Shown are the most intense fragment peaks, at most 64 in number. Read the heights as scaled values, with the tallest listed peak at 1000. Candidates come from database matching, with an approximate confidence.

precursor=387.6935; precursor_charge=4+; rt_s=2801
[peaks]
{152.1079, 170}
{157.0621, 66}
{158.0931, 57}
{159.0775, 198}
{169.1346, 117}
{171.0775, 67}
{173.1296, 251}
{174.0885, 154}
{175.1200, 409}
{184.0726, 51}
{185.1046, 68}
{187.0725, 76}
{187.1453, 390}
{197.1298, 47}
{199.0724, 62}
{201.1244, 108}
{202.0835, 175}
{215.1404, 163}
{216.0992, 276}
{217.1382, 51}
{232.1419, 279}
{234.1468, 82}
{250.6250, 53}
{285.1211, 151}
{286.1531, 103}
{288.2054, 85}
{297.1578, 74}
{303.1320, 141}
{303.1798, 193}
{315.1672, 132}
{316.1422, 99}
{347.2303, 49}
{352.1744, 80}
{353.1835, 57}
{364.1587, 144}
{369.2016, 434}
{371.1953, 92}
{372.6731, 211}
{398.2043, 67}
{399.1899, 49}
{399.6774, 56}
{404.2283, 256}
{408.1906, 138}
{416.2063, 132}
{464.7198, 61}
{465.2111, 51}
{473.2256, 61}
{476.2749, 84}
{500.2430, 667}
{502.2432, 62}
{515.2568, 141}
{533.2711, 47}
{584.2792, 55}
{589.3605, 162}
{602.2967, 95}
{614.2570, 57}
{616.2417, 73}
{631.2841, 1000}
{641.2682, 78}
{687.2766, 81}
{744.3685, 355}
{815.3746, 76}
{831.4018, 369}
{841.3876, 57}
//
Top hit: KN[+0.9840]TFHDAISETQR (prob. 0.90)
Modifications: deamidation on N2 | Monoisotopic mass: 1546.7376 Da | Error: +4.7 ppm | Intensity explained: 20% | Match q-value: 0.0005 | Protein match: Egg-specific protein (693022, Q17219) | Organism: Bombyx mori | Neutral mass: 1546.745 Da
What each peak is: 158.0931 y1-NH3+; 175.1200 y1+; 286.1531 y2-NH3+; 303.1798 y2+; 364.1587 b6-NH3++; 372.6731 b6++; 399.1899 b7-H2O++; 399.6774 b7-NH3++; 404.2283 y3+; 408.1906 b7++; 515.2568 y4-H2O+; 533.2711 y4+; 602.2967 y10++; 815.3746 b7+

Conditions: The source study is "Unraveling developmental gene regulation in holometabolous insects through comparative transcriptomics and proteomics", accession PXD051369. This one is from Bombyx mori. The sample: material: whole animal; time: egg, freshly laid (white); stage: egg. The proteins were cleaved with trypsin. MS instrument: Orbitrap Exploris 480 | fragmentation: HCD.